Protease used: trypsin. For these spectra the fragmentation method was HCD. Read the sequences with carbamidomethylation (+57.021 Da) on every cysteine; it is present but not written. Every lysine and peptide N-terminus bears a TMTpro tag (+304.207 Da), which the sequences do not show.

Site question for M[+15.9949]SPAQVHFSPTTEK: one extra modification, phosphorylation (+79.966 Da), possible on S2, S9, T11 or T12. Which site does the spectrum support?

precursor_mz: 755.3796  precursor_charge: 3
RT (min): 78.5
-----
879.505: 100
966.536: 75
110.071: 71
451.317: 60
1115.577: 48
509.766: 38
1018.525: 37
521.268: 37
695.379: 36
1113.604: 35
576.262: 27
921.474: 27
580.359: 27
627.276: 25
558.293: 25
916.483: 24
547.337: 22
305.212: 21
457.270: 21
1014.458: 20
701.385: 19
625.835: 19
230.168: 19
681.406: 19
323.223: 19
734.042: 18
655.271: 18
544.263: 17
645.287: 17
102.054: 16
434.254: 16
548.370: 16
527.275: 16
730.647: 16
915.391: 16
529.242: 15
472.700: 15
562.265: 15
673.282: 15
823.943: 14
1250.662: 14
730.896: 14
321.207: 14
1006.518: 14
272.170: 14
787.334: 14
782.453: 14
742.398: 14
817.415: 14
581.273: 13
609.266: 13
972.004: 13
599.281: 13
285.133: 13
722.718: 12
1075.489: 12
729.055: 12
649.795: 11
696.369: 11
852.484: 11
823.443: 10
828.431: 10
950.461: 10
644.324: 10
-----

The modification is placed on S2, which gives M[+15.9949]S[+79.9663]PAQVHFSPTTEK. b_7++ at 576.262, y_6 at 966.536 and y_7 at 1113.604 can be explained by S2 but not by S9. The site that agrees with y_5 at 879.505, y_6 at 966.536 and y_7 at 1113.604 is S2 and not T11. On the basis of y_5 at 879.505, y_6 at 966.536 and y_7 at 1113.604, the site that fits is S2, not T12.

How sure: firm
Ions assigned:
102.054,immonium E
110.071,immonium H
285.133,internal HF
305.212,whole tag
451.317,y_1
521.268,b_2-H3PO4
527.275,b_7-H3PO4++
576.262,b_7++
580.359,y_2
625.835,y_8++
644.324,b_9-H3PO4++
649.795,b_8++
681.406,y_3
722.718,parent-H3PO4+++
734.042,parent-CH4SO+++
782.453,y_4
787.334,b_4
817.415,b_5-H3PO4
823.443,y_12++
823.943,y_12++ M+1
879.505,y_5
915.391,b_5
916.483,b_6-H3PO4
950.461,b_6-CH4SO
966.536,y_6
1014.458,b_6
1113.604,y_7
1250.662,y_8